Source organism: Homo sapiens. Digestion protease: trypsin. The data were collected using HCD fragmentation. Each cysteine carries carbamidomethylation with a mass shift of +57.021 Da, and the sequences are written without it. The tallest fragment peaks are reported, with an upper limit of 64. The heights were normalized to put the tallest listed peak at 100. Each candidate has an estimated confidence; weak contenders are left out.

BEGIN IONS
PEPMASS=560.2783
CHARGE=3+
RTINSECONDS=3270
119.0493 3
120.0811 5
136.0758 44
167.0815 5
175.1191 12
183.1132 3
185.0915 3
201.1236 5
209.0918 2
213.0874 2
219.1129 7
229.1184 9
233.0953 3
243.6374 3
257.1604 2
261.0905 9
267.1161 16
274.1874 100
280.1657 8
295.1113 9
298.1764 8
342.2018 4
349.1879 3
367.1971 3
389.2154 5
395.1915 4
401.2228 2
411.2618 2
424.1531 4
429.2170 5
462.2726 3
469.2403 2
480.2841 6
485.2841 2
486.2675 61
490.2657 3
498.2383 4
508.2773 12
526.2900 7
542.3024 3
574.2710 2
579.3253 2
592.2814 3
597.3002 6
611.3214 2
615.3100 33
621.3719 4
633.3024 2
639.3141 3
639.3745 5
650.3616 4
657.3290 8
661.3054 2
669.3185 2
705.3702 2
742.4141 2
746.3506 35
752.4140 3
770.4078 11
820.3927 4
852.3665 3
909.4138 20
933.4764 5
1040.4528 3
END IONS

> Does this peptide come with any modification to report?
Modified: yes (deamidation on N12).

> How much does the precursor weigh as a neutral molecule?
1677.813 Da. Working: subtract the proton mass 1.00728 from the m/z, then multiply by 3.

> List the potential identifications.
1) IDIPSLMYMEPN[Deamidated]VR (confidence 0.99)

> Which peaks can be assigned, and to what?
Y immonium	136.08
int PS-H2O	167.08
y1	175.12
int PS	185.09
a2	201.12
int PN[Deamidated]	213.09
b2	229.12
int ME-CO	233.10
y4²⁺	243.64
y2-NH3	257.16
int ME	261.09
int MY-CO	267.12
y2	274.19
int IPS-H2O	280.17
int MY	295.11
int IPS	298.18
b3	342.20
y3	389.22
int IPSL	411.26
int YME	424.15
int PSLM	429.22
y4-NH3	469.24
y4	486.27
b5-H2O	508.28
b5	526.29
int PSLMY	592.28
y5-H2O	597.30
y5	615.31
b6	639.37
y11²⁺	669.32
a7	742.41
y6	746.35
b7	770.41
y7	909.41
b8	933.48
y8	1040.45

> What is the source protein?
Hydroperoxide isomerase ALOXE3 (ALOXE3, Q9BYJ1), residues 198 to 211.

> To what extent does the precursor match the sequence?
The calculated m/z is 560.2775, so the error is +1.5 ppm.

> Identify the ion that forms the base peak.
The ion observed at m/z 274.1874 is y2. It represents the last 2 residues (VR), charge 1+.

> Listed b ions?
b2, b3, b5, b6, b7 and b8.